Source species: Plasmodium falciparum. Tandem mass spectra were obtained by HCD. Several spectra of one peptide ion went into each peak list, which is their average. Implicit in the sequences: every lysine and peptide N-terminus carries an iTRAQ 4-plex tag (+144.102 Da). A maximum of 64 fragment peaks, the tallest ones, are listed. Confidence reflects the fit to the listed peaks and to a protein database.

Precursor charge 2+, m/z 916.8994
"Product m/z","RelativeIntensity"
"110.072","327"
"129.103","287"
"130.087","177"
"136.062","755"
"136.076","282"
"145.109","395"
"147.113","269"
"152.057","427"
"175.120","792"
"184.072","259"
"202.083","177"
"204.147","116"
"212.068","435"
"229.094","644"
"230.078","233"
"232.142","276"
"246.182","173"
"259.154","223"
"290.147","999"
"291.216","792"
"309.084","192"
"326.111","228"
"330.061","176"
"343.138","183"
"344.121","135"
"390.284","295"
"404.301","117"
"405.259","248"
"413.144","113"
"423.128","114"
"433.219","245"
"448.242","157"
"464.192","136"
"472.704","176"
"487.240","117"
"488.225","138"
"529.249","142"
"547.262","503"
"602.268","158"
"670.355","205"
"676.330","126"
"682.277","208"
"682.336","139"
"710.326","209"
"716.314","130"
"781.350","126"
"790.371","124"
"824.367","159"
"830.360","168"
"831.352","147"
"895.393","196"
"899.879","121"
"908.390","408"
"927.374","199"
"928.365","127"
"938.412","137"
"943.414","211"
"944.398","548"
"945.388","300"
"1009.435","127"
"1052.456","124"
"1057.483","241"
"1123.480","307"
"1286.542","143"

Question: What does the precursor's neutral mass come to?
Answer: 1831.784 Da, the result of (m/z minus 1.00728) times 2.

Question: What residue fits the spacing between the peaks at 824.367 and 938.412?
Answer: Delta = 114.045; match: asparagine (N) (residue mass 114.043).

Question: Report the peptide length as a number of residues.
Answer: Residues: 14.

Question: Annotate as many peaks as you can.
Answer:
136.076  immonium Y
145.109  intact tag
175.120  y1
204.147  a1
232.142  b1
290.147  y2
343.138  int. NNN
433.219  b3
529.249  b4-H2O
547.262  b4
682.277  y5
682.336  a5
710.326  b5
781.350  y6
824.367  b6
895.393  y7
908.390  p-NH3 2+
938.412  b7
1009.435  y8
1052.456  b8
1123.480  y9
1286.542  y10

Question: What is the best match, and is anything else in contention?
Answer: SSNNYNNNVNYDDR
Conf.: 99%
Other candidates: none

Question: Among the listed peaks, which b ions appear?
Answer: b1, b3, b4, b5, b6, b7 and b8.

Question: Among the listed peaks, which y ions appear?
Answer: y1, y2, y5, y6, y7, y8, y9 and y10.

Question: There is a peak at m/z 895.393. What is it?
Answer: m/z 895.393 corresponds to y7, i.e. the last 7 residues (NVNYDDR), charge 1+.